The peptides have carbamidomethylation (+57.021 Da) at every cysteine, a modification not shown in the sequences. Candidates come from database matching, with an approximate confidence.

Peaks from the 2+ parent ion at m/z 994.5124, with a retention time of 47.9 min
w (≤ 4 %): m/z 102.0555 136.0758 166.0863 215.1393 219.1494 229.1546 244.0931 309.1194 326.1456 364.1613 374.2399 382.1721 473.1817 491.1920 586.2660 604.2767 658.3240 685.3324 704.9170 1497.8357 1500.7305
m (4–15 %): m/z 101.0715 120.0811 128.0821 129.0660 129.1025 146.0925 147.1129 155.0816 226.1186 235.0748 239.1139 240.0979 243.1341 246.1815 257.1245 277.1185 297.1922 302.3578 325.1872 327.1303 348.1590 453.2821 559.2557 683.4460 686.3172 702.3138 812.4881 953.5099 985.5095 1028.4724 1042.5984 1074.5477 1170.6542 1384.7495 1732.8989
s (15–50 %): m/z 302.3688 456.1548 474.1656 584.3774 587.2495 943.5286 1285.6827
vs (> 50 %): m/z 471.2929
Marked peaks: 147.1129 = y1 +K | 246.1815 = y2 +V | 374.2399 = y4 +GA | 471.2929 = y5 +P | 584.3774 = y6 +L | 683.4460 = y7 +V | 812.4881 = y8 +E | 943.5286 = y9 +M | 1042.5984 = y10 +V | 1170.6542 = y11 +Q | 1285.6827 = y12 +D | 1384.7495 = y13 +V | 1497.8357 = y14 +L | 257.1245 = b2 +QQ | 491.1920 = b4 +SM[+15.9949] | 604.2767 = b5 +L | 129.1025 = y1-H2O | 229.1546 = y2-NH3 | 239.1139 = b2-H2O | 240.0979 = b2-NH3 | 326.1456 = b3-H2O | 327.1303 = b3-NH3 | 473.1817 = b4-H2O | 474.1656 = b4-NH3 | 586.2660 = b5-H2O | 587.2495 = b5-NH3 | 685.3324 = b6-H2O | 686.3172 = b6-NH3 | 1028.4724 = b9-NH3 | 101.0715 = a1 | 985.5095 = precursor-H2O++ | 129.0660 = internal GA | 155.0816 = internal PG | 226.1186 = internal PGA | 235.0748 = internal SM[+15.9949] | 244.0931 = internal DQ | 325.1872 = internal PGAV | 348.1590 = internal SM[+15.9949]L | 102.0555 = imm E
Possible sequences:
- QQSM[+15.9949]LVDQVMEVLPGAVK (confidence 0.99)
Modified residues: oxidation on M4
Theoretical neutral mass: 1987.0118 Da
Precursor mass error: -0.8 ppm
Backbone bonds with an ion: 14 of 17
From protein: Protein-export membrane protein SecF (secF, Q5ZU08)
Location: 98-115
Measured neutral mass: 1987.010 Da

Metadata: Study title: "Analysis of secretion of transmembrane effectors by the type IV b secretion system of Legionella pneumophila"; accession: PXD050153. Sample from Legionella pneumophila. The protease used was trypsin. Data were collected with HCD fragmentation on Q Exactive.